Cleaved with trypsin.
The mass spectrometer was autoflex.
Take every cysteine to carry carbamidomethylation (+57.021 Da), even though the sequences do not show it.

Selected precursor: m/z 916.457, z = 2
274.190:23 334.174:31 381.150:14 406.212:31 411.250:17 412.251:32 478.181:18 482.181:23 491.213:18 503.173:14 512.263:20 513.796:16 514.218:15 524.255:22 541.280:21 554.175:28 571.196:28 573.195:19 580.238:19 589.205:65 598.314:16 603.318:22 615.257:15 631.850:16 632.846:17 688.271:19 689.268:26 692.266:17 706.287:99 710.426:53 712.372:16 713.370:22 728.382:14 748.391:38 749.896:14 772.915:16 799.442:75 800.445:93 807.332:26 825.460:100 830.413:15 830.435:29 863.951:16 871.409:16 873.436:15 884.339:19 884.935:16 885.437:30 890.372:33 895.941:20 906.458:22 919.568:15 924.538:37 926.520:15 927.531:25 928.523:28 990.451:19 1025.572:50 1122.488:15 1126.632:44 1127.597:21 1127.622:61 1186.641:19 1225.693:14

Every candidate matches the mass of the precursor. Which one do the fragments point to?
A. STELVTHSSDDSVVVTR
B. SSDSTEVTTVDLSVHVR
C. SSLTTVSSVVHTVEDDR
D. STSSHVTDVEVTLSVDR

Option B. Matched fragment ions of the b and y series: 0 for A, 13 for B, 0 for C and 0 for D.

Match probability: 99%
What each peak is: 274.190 (y2); 411.250 (y3); 478.181 (b5); 589.205 (b6-H2O); 688.271 (b7-H2O); 706.287 (b7); 710.426 (y6); 728.382 (y13²⁺); 807.332 (b8); 825.460 (y7); 863.951 (y16-H2O²⁺); 890.372 (b9-H2O); 924.538 (y8); 1025.572 (y9); 1122.488 (b11); 1126.632 (y10); 1225.693 (y11)